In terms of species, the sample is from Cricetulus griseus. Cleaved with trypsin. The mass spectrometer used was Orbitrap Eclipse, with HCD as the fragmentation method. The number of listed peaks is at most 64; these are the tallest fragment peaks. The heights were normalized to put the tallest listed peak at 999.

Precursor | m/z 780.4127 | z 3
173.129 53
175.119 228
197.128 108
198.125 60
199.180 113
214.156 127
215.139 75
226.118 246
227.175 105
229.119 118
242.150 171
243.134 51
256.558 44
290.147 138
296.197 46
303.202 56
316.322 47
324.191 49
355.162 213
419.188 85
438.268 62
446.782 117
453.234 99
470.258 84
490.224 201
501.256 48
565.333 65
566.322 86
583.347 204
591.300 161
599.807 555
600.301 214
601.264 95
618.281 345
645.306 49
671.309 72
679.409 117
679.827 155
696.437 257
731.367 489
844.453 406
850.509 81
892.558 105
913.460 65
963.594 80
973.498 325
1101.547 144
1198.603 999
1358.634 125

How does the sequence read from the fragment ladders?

With m/z 780.4127 and charge 3+, the precursor has a neutral mass of 2338.216 Da.

Starting from water plus a proton (19.018), the y series reads from the C-terminus:
y1 175.119: +156.101 = R
y2 290.147: +115.028 = D
y3 419.188: +129.041 = E
y4 490.224: +71.036 = A
y5 618.281: +128.057 = Q
y6 731.367: +113.086 = L/I
y7 844.453: +113.086 = L/I
y8 973.498: +129.045 = E
y9 1101.547: +128.049 = Q
y10 1198.603: +97.056 = P
y11 1358.634: +160.031 = C(+57.02)
The gap from the last y ion to the whole peptide (MH+) is 980.59, which corresponds to a stretch of undetermined residues

The b ladder begins at 1.007 (a proton) and is read from the N-terminus:
b2 242.150: +241.143 = a mass that would fit L/I + Q
b4 470.258: +228.108 = a mass that would fit D + L/I, or E + V, or M + P
b5 583.347: +113.089 = L/I
b6 696.437: +113.090 = L/I

From b 696.437, y 1358.634 and the neutral mass: 285.16 = a mass that would fit E + R, or V + W

That gives (241.143 Da)(228.108 Da)LL(285.16 Da)C[+57.0215]PQELLQAEDR; these steps do not settle the rest. Leu and Ile weigh the same, so both are written L.

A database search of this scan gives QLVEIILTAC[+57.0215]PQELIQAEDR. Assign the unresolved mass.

QL weighs 241.143, for the gap of 241.143.
VE weighs 228.111, for the gap of 228.108.
LTA weighs 285.169, for the gap of 285.16.
Calculated mass 2338.220 Da; observed 2338.216 Da.

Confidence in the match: 99%
Peak labels:
mz,ion
1198.603,y10
599.807,y10^2+
731.367,y6
844.453,y7
618.281,y5
973.498,y8
696.437,b6
226.118,internal PQ
175.119,y1
355.162,internal PQE
583.347,b5
490.224,y4
242.150,b2
591.300,y10-NH3^2+
679.827,y11^2+
1101.547,y9
290.147,y2
214.156,a2
1358.634,y11
229.119,internal VE
679.409,b6-NH3
199.180,internal II-CO
197.128,internal LT-H2O
227.175,internal II
892.558,b8-H2O
453.234,b4-NH3
601.264,y5-NH3
566.322,b5-NH3
419.188,y3
470.258,b4
963.594,b9-H2O
215.139,internal LT
671.309,y11-NH3^2+
565.333,b5-H2O
198.125,internal PQ-CO
243.134,internal EI
324.191,b3-NH3